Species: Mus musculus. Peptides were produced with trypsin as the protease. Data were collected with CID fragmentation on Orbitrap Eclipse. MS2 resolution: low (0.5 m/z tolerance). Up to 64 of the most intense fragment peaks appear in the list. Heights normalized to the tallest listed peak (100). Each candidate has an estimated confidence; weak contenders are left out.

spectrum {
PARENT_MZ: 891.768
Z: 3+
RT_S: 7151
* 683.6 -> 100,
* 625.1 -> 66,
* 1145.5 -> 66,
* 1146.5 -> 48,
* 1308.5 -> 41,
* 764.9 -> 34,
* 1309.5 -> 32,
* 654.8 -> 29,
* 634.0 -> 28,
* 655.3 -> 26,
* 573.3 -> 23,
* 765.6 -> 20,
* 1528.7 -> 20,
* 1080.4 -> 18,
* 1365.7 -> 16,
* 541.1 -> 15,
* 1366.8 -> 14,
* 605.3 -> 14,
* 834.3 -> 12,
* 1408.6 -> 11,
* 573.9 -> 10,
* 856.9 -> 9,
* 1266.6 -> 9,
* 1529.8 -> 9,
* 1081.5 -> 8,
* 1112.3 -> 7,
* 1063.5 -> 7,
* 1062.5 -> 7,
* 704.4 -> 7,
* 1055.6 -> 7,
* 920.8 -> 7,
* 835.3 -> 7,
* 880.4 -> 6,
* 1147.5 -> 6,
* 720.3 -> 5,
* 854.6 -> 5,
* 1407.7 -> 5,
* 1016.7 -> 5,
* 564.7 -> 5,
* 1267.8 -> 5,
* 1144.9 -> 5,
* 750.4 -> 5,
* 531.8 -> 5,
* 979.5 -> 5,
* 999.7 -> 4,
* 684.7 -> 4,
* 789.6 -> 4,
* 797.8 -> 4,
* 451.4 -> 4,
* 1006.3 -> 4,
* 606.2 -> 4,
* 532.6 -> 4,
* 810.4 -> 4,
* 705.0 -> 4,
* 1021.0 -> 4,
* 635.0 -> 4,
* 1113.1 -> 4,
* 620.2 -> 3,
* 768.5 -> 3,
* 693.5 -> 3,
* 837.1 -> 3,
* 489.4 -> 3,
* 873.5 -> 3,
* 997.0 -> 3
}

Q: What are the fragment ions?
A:
* 605.3 = y5
* 720.3 = y6
* 834.3 = y7
* 1145.5 = y10
* 573.3 = y10++
* 1308.5 = y11
* 654.8 = y11++
* 1407.7 = y12
* 704.4 = y12++
* 489.4 = b2
* 693.5 = b4
* 750.4 = b5
* 979.5 = b7
* 1080.4 = b8
* 1266.6 = b9
* 634.0 = b9++
* 1365.7 = b10
* 683.6 = b10++
* 1528.7 = b11
* 764.9 = b11++
* 1062.5 = b8-H2O
* 1063.5 = b8-NH3
* 606.2 = y5 iso1
* 835.3 = y7 iso1
* 1081.5 = b8 iso1
* 1146.5 = y10 iso1
* 1267.8 = b9 iso1
* 1309.5 = y11 iso1
* 1366.8 = b10 iso1
* 1529.8 = b11 iso1

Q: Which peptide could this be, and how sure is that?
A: (tmtpro)-AIGFGNDTWVYPDVNDPEFGR, 99%

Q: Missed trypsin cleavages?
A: No missed sites.

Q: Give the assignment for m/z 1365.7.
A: The peak at m/z 1365.7 is the ion b10, which here means the first 10 residues (AIGFGNDTWV), charge 1+.